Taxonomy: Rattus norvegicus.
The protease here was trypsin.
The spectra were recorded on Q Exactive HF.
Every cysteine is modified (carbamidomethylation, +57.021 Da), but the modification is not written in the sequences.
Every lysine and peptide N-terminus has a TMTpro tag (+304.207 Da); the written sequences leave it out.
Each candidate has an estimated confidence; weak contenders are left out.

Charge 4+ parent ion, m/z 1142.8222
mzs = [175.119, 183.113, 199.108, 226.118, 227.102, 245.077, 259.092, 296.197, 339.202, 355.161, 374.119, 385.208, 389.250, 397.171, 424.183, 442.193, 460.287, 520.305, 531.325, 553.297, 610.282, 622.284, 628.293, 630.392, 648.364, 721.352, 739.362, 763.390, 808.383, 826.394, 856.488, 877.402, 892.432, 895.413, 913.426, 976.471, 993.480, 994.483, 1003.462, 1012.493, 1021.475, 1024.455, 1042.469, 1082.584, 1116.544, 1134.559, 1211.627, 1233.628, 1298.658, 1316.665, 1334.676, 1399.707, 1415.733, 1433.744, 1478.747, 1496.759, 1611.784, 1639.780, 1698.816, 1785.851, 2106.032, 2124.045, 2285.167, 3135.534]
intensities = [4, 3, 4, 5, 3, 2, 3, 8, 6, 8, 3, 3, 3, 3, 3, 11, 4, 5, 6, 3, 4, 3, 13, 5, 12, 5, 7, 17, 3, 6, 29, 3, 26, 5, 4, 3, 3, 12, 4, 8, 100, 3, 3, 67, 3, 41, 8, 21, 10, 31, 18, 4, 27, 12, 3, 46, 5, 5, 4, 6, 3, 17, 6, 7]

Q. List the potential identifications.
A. SQQDEEIVTVPQESPTVSSVPLQSSDPTSEPEPEVAATLR (0.99)

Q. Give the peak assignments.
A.
y1: 175.119
y3: 389.250
y4: 460.287
y5: 531.325
y6: 630.392
y8: 856.488
y10: 1082.584
y11: 1211.627
y12: 1298.658
y13: 1399.707
y14: 1496.759
y15: 1611.784
y16: 1698.816
y17: 1785.851
y20: 2124.045
y30: 3135.534
b2: 520.305
b3: 648.364
b4: 763.390
b5: 892.432
b6: 1021.475
b7: 1134.559
b8: 1233.628
b9: 1334.676
b10: 1433.744
y14-H2O: 1478.747
y20-H2O: 2106.032
b6-H2O: 1003.462
b7-H2O: 1116.544
b9-H2O: 1316.665
b10-H2O: 1415.733
a6: 993.480
internal PT: 199.108
internal PQ: 226.118
internal EP: 227.102
internal DE: 245.077
internal EE: 259.092
internal PLQ: 339.202
internal PQE: 355.161
internal DEE: 374.119
internal SPTV: 385.208
internal PQES: 442.193
internal PLQSSD: 628.293

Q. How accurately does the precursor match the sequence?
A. -0.6 ppm, based on a calculated m/z of 1142.8229.